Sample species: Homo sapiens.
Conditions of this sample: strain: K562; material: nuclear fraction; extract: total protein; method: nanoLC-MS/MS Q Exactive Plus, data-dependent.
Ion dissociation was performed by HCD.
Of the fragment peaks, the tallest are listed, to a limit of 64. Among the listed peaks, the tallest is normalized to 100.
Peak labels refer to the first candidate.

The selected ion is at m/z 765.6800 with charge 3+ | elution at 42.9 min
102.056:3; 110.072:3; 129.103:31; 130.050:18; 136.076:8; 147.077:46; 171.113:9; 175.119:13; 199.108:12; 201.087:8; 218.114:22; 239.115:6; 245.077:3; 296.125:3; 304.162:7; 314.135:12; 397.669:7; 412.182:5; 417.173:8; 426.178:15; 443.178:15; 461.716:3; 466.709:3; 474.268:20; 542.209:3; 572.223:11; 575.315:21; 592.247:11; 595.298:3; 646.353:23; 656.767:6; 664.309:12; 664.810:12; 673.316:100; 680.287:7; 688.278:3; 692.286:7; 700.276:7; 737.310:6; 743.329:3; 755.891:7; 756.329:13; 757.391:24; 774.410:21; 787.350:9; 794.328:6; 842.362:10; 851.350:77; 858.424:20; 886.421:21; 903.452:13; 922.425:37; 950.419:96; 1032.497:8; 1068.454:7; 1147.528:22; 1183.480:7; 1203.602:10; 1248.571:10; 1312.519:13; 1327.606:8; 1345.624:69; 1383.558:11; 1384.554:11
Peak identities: 175.12 (y1), 304.16 (y2), 474.27 (y4), 575.32 (y5), 646.35 (y6), 774.41 (y7), 903.45 (y8), 1032.50 (y9), 1147.53 (y10), 1248.57 (y11), 1345.62 (y12), 673.32 (y12 2+), 680.29 (b6), 737.31 (b7), 794.33 (b8), 397.67 (b8 2+), 851.35 (b9), 426.18 (b9 2+), 950.42 (b10), 757.39 (y7-NH3), 886.42 (y8-NH3), 1327.61 (y12-H2O), 664.31 (y12-H2O 2+), 787.35 (b9-CH4SO), 417.17 (b9-H2O 2+), 466.71 (b10-H2O 2+), 922.43 (a10), 171.11 (int(GL)), 199.11 (int(PT)), 245.08 (int(DE)), 296.13 (int(PTD-H2O)), 314.14 (int(PTD)), 443.18 (int(PTDE)), 572.22 (int(PTDEE)), 700.28 (int(PTDEEQ)), 102.06 (imm E), 664.81 (y12-H2O 2+ M+1)
Best match: MRSM(+15.99)ASGGGVPTDEEQATGLER (low, 55%); alternatively M(+15.99)RSMASGGGVPTDEEQATGLER (low, 40%)
Taxon: Homo sapiens; Precursor neutral mass: 2294.018 Da